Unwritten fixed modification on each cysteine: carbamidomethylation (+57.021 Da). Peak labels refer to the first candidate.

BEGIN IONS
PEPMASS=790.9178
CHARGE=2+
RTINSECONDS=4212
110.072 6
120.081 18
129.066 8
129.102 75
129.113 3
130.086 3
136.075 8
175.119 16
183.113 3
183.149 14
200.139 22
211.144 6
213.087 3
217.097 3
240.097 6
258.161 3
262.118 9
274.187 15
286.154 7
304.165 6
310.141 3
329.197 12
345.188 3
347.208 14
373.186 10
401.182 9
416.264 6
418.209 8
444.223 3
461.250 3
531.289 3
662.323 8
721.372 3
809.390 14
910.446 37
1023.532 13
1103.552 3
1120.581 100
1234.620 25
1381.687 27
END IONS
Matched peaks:
F immonium	120.081
R immonium	129.113
y1	175.119
b2-NH3	183.113
internal-PI-CO	183.149
b2	200.139
internal-PI	211.144
internal-FN	262.118
y2	274.187
b3-H2O	329.197
b3	347.208
b4-NH3	444.223
b4	461.250
y4	531.289
y5	662.323
y6	809.390
y7	910.446
y8	1023.532
y9-NH3	1103.552
y9	1120.581
y10	1234.620
y11	1381.687
Assignment: AKFNPITFMQEVR
Certainty: secure, 99%
Alternative assignments: none found
Modified residues: none | Chemical formula: C72H113N19O19S | Explained intensity: 69% | Backbone bonds with an ion: 10 of 12 | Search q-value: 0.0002 | From protein: Protein translocase subunit SecE (secE, A0A1I7ND07) | Residues: 2-14 | Order taken from the database: A1-K2, Q10-E11

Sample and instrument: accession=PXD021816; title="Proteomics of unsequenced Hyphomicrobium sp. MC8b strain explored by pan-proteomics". Sample species: Hyphomicrobium sp. MC8b. Recorded for this sample: strain: MC8b; material: cells; medium: mineral minimal medium; time: exponential phase; genome: PRJEB40967. Digestion was done with trypsin. The instrument in this experiment was Q Exactive HF.